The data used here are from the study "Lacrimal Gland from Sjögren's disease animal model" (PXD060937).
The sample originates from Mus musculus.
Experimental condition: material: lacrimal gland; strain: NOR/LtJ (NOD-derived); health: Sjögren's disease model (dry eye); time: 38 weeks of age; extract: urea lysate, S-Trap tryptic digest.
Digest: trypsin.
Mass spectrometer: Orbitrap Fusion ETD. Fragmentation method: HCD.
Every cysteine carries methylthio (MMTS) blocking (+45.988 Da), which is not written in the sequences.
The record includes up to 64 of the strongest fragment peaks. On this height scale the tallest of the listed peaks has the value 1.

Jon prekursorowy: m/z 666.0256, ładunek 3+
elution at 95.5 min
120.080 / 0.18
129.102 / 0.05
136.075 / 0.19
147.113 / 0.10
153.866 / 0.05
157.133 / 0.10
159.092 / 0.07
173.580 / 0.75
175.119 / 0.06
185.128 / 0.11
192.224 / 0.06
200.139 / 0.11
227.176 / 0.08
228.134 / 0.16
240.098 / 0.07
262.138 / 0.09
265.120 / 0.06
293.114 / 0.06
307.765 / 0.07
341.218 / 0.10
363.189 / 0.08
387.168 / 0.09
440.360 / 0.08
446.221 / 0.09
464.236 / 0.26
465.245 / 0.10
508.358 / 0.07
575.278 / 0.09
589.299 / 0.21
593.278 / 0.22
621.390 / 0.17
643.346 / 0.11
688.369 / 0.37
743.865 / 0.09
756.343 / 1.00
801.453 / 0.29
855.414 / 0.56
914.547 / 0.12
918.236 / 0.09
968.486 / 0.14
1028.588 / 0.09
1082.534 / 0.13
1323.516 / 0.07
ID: LAEQFVLLNLVYETTDK - 99%
Monoisotopic mass: 1995.0565 Da
Precursor mass error: -0.7 ppm
Bond coverage: 13 of 16
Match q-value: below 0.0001
From protein: Anterior gradient protein 2 homolog (Agr2, O88312)
Organism: Mus musculus
Fragment ions:
120.080: Imm-F
129.102: y1-H2O
136.075: Imm-Y
147.113: y1
157.133: a2
185.128: b2
200.139: int(LN-CO)
227.176: int(LL)
228.134: int(LN)
262.138: y2
265.120: int(YE-CO)
293.114: int(YE)
341.218: int(LLN)
363.189: y3
446.221: y4-H2O
464.236: y4
575.278: y5-H2O
589.299: b5
593.278: y5
688.369: b6
756.343: y6
801.453: b7
855.414: y7
914.547: b8
968.486: y8
1028.588: b9
1082.534: y9